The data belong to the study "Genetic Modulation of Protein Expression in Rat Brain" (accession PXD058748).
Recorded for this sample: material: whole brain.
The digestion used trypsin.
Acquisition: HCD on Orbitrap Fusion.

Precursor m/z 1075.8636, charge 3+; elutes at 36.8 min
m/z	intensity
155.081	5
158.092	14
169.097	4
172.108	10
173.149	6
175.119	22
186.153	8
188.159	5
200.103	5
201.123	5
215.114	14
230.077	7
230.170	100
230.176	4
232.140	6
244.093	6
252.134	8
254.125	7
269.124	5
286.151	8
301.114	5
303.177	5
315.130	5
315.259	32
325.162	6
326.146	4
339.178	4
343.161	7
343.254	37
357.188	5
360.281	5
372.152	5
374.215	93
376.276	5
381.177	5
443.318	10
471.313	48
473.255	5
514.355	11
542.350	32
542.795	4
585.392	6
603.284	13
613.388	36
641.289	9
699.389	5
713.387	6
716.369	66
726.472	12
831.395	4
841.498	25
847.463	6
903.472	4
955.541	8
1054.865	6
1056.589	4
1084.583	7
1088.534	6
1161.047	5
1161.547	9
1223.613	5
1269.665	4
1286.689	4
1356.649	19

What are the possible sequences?
1. [+229.1629]-LQAALDNEAGGRPAM[+15.9949]EPGNGSLDLGGDAAGR - 0.99

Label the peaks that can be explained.
int. PG = 155.08; y1-NH3+ = 158.09; int. PA = 169.10; int. QA-CO = 172.11; y1+ = 175.12; int. QA = 200.10; int. SL = 201.12; y2-NH3+ = 215.11; int. DN = 230.08; whole tag = 230.17; y2+ = 232.14; int. NE = 244.09; int. PGN = 269.12; y3-NH3+ = 286.15; int. GGDA = 301.11; y3+ = 303.18; int. NEA = 315.13; a1+ = 315.26; int. PGNG = 326.15; int. LDN = 343.16; b1+ = 343.25; y4-NH3+ = 357.19; int. NEAG = 372.15; y4+ = 374.22; a2+ = 443.32; b2+ = 471.31; a3+ = 514.36; b3+ = 542.35; a4+ = 585.39; y7+ = 603.28; b4+ = 613.39; b12++ = 713.39; y8+ = 716.37; b5+ = 726.47; y9+ = 831.40; b6+ = 841.50; b7+ = 955.54; a8+ = 1056.59; b8+ = 1084.58; y12+ = 1088.53; b11+ = 1269.67; y15+ = 1356.65

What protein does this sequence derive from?
Heterogeneous nuclear ribonucleoprotein U (Hnrnpu, Q6IMY8), residues 38 to 68.

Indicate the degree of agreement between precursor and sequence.
Theoretical m/z 1075.8634; mass error +0.2 ppm.